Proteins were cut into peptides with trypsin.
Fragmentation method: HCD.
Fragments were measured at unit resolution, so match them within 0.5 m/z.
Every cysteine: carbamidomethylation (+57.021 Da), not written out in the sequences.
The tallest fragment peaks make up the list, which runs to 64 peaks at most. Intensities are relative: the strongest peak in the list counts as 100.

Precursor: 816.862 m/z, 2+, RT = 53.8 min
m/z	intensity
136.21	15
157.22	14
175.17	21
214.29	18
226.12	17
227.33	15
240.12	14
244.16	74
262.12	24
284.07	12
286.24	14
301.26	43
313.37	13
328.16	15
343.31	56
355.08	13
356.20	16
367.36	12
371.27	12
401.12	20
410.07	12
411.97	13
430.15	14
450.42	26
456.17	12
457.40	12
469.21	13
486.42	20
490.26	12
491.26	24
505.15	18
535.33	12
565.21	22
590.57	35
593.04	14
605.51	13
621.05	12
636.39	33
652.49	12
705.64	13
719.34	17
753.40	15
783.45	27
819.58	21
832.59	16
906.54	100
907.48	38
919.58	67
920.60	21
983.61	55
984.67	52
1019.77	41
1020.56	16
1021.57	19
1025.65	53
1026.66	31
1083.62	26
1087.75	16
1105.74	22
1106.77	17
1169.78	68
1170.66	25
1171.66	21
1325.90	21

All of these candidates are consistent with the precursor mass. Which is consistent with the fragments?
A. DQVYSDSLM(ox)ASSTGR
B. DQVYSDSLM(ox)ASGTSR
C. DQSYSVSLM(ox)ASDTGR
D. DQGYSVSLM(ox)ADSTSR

Final answer: D, DQGYSVSLM(ox)ADSTSR.

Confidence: 0.99
Interpreted peaks:
| m/z | ion |
|---|---|
| 136.21 | Imm-Y |
| 157.22 | y1-H2O |
| 175.17 | y1 |
| 226.12 | b2-H2O |
| 244.16 | b2 |
| 262.12 | y2 |
| 284.07 | b3-NH3 |
| 301.26 | b3 |
| 450.42 | y4 |
| 565.21 | y5 |
| 636.39 | y6 |
| 719.34 | b7-H2O |
| 783.45 | y7 |
| 832.59 | b8-H2O |
| 983.61 | y9 |
| 1169.78 | y11 |
| 1170.66 | y11 isotope |